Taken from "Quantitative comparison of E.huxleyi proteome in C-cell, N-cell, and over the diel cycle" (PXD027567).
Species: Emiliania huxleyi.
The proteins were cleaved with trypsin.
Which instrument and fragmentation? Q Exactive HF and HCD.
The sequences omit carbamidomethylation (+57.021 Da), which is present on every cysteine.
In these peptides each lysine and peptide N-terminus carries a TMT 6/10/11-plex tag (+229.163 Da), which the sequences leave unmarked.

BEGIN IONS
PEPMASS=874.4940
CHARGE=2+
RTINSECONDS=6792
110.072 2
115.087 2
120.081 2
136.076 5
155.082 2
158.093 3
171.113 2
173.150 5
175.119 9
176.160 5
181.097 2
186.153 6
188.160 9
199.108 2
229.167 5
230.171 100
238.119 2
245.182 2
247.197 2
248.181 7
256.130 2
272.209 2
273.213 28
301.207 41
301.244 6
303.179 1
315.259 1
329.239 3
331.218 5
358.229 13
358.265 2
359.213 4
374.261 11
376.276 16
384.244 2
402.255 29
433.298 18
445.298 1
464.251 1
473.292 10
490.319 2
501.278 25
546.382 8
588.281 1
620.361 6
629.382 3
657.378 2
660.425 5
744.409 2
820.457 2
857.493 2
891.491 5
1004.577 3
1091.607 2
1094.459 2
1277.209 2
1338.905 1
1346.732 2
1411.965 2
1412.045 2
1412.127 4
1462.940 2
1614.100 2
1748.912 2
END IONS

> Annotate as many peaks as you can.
{"376.276": "y1 +K", "433.298": "y2 +G", "546.382": "y3 +L", "660.425": "y4 +N", "820.457": "y5 +C", "891.491": "y6 +A", "1004.577": "y7 +L", "1091.607": "y8 +S", "1346.732": "y11 +PGT", "301.207": "b1 +A", "402.255": "b2 +T", "657.378": "b5 +PGT", "744.409": "b6 +S", "857.493": "b7 +L", "358.265": "y1-H2O", "384.244": "b2-H2O", "273.213": "a1", "374.261": "a2", "629.382": "a5", "238.119": "int TPG-H2O", "256.130": "int TPG", "230.171": "intact tag"}

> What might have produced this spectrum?
  ATPGTSLACNLGK (prob. 99%)

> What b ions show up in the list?
b1, b2, b5, b6 and b7.

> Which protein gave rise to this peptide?
Aminotransferase class V domain-containing protein (EMIHUDRAFT_465919, R1DBB0), residues 257 to 269 (other genes whose proteins hold it: 1).

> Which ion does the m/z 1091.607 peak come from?
It is y8 at m/z 1091.607: the last 8 residues (SLACNLGK), charge 1+.

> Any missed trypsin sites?
No site was missed.